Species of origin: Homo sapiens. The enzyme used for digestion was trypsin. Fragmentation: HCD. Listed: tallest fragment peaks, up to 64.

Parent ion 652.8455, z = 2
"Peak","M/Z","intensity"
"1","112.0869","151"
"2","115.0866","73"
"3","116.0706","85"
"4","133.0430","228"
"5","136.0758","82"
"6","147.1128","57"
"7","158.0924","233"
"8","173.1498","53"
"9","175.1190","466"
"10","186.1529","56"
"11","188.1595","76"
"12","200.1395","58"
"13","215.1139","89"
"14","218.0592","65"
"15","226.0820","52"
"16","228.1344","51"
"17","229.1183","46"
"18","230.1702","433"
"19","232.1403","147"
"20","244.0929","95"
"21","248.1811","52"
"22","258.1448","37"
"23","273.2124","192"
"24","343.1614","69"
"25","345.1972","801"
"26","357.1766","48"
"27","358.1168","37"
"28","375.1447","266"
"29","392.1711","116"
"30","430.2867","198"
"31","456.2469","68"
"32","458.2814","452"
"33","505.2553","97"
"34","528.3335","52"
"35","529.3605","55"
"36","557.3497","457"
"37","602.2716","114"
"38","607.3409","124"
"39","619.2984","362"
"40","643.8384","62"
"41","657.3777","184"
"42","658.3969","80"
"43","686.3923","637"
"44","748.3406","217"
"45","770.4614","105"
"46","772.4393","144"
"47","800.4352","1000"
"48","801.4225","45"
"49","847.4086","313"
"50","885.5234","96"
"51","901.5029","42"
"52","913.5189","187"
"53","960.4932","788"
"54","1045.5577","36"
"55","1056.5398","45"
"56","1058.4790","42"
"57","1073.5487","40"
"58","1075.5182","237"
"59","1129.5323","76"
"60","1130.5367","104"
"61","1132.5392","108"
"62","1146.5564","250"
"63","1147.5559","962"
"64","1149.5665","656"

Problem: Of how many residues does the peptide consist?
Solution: 9 residues.

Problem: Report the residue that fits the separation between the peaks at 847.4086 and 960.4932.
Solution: For a gap of 113.0846, the match is leucine or isoleucine (L/I), with residue mass 113.0841.

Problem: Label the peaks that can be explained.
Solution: 112.0869 (imm R-NH3); 133.0430 (imm C(cam)); 158.0924 (y1-NH3); 175.1190 (y1); 200.1395 (int(NI-CO)); 215.1139 (y2-NH3); 218.0592 (int(C(cam)G)); 226.0820 (int(EN-H2O)); 228.1344 (int(NI)); 229.1183 (int(VE)); 230.1702 (cleaved tag); 232.1403 (y2); 244.0929 (int(EN)); 343.1614 (int(VEN)); 345.1972 (b1); 357.1766 (int(ENI)); 375.1447 (y3-NH3); 392.1711 (y3); 430.2867 (a2); 456.2469 (int(IVEN)); 458.2814 (b2); 505.2553 (y4); 557.3497 (b3); 602.2716 (y5-NH3); 619.2984 (y5); 643.8384 (parent-H2O^2); 658.3969 (a4); 686.3923 (b4); 748.3406 (y6); 772.4393 (a5); 800.4352 (b5); 847.4086 (y7); 885.5234 (a6); 913.5189 (b6); 960.4932 (y8); 1045.5577 (a7); 1073.5487 (b7)

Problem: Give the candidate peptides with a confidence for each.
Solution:
#1 (tmt)-DIVENIC(cam)GR [very strong]

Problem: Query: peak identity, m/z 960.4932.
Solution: The signal at m/z 960.4932 corresponds to y8, namely the last 8 residues (IVENICGR), charge 1+.

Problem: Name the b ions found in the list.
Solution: b1, b2, b3, b4, b5, b6 and b7.

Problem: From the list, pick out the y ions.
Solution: y1, y2, y3, y4, y5, y6, y7 and y8.

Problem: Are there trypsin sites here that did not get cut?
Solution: No site was missed.